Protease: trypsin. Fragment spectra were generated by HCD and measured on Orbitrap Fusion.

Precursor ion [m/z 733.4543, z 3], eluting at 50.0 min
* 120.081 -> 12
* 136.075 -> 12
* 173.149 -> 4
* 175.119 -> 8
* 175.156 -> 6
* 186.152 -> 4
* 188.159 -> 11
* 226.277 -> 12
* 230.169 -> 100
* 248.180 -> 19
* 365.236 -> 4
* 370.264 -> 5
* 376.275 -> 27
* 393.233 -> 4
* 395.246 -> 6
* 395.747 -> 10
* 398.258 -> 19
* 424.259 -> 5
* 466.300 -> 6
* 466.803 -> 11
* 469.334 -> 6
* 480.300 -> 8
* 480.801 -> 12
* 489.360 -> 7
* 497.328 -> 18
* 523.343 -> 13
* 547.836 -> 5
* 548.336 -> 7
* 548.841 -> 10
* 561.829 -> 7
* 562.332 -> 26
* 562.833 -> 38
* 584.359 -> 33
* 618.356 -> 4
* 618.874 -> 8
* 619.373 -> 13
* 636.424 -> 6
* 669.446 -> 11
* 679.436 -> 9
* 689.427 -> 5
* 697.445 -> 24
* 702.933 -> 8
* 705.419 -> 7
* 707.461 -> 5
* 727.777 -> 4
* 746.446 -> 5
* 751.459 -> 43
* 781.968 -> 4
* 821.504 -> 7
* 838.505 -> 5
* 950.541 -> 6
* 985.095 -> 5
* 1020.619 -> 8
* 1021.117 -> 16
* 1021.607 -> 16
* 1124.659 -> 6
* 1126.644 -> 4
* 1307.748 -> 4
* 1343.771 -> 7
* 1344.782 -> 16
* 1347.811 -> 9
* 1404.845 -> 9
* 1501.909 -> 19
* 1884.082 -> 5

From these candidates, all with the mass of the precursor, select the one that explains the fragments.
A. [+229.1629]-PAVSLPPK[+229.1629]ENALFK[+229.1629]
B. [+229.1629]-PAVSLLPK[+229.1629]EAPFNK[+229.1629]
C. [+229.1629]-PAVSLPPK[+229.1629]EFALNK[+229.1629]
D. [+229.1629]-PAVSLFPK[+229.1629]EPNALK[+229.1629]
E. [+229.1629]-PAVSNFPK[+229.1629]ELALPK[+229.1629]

A, namely [+229.1629]-PAVSLPPK[+229.1629]ENALFK[+229.1629]. Matched b and y ions stand at 18 for A, 7 for B, 12 for C, 8 for D and 4 for E.

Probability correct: 0.99
Fragment assignments:
120.081  Imm-F
230.169  intact tag
370.264  a2
376.275  y1
398.258  b2
469.334  a3
497.328  b3
523.343  y2
584.359  b4
636.424  y3
669.446  a5
679.436  b5-18
689.427  b9^2
697.445  b5
702.933  y8^2
707.461  y4
727.777  precursor-17^3
746.446  b10^2
751.459  y9^2
781.968  b11^2
821.504  y5
838.505  b12^2
950.541  y6
1404.845  y8
1501.909  y9